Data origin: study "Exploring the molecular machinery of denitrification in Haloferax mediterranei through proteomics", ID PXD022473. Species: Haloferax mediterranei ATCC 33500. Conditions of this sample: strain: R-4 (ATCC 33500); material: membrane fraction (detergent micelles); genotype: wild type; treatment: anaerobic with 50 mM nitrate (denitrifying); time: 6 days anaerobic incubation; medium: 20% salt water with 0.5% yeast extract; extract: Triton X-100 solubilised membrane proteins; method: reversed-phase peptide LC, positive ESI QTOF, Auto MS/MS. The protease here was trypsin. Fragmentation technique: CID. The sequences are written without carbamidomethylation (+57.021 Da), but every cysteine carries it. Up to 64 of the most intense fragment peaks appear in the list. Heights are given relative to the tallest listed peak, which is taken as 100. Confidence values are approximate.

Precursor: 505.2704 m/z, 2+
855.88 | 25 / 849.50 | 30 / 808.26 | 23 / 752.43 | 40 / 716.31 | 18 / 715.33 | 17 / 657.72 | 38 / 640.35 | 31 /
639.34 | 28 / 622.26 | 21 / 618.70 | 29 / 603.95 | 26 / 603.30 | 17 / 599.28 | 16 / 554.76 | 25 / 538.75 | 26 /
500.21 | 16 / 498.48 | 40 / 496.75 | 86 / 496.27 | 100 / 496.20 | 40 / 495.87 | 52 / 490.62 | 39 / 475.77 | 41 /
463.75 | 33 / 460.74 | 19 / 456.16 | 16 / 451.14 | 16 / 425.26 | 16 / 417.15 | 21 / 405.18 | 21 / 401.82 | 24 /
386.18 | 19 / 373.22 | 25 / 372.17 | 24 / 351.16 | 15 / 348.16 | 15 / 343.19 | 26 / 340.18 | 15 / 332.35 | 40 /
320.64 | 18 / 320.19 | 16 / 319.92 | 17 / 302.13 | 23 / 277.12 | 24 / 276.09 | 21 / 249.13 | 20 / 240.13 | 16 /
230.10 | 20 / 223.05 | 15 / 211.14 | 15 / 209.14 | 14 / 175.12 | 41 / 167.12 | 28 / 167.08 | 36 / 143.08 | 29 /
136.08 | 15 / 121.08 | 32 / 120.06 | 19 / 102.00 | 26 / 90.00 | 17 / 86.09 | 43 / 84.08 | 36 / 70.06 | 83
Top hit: CPLEVHVR, high, 99%
Mods: only the fixed ones
Molecular formula: C43H72N14O12S
Calculated mass: 1008.5175 Da
Mass error: +8.7 ppm
Bonds covered: 6 of 7
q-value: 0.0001
Neutral mass: 1008.526 Da
Ions assigned:
855.88 | 25 = n/a / 849.50 | 30 = y7+ / 808.26 | 23 = n/a / 752.43 | 40 = y6+ / 716.31 | 18 = n/a / 715.33 | 17 = n/a / 657.72 | 38 = n/a / 640.35 | 31 = n/a /
639.34 | 28 = y5+ / 622.26 | 21 = n/a / 618.70 | 29 = n/a / 603.95 | 26 = n/a / 603.30 | 17 = n/a / 599.28 | 16 = b5+ / 554.76 | 25 = n/a / 538.75 | 26 = n/a /
500.21 | 16 = b4+ / 498.48 | 40 = n/a / 496.75 | 86 = precursor-NH3++ / 496.27 | 100 = precursor-H2O++ / 496.20 | 40 = n/a / 495.87 | 52 = n/a / 490.62 | 39 = n/a / 475.77 | 41 = n/a /
463.75 | 33 = n/a / 460.74 | 19 = n/a / 456.16 | 16 = n/a / 451.14 | 16 = n/a / 425.26 | 16 = y7++ / 417.15 | 21 = n/a / 405.18 | 21 = n/a / 401.82 | 24 = n/a /
386.18 | 19 = n/a / 373.22 | 25 = n/a / 372.17 | 24 = n/a / 351.16 | 15 = n/a / 348.16 | 15 = n/a / 343.19 | 26 = n/a / 340.18 | 15 = internal PLE / 332.35 | 40 = n/a /
320.64 | 18 = n/a / 320.19 | 16 = y5++ / 319.92 | 17 = n/a / 302.13 | 23 = n/a / 277.12 | 24 = n/a / 276.09 | 21 = n/a / 249.13 | 20 = n/a / 240.13 | 16 = n/a /
230.10 | 20 = n/a / 223.05 | 15 = n/a / 211.14 | 15 = n/a / 209.14 | 14 = n/a / 175.12 | 41 = y1+ / 167.12 | 28 = n/a / 167.08 | 36 = n/a / 143.08 | 29 = n/a /
136.08 | 15 = n/a / 121.08 | 32 = n/a / 120.06 | 19 = n/a / 102.00 | 26 = n/a / 90.00 | 17 = n/a / 86.09 | 43 = L/I immonium / 84.08 | 36 = n/a / 70.06 | 83 = P immonium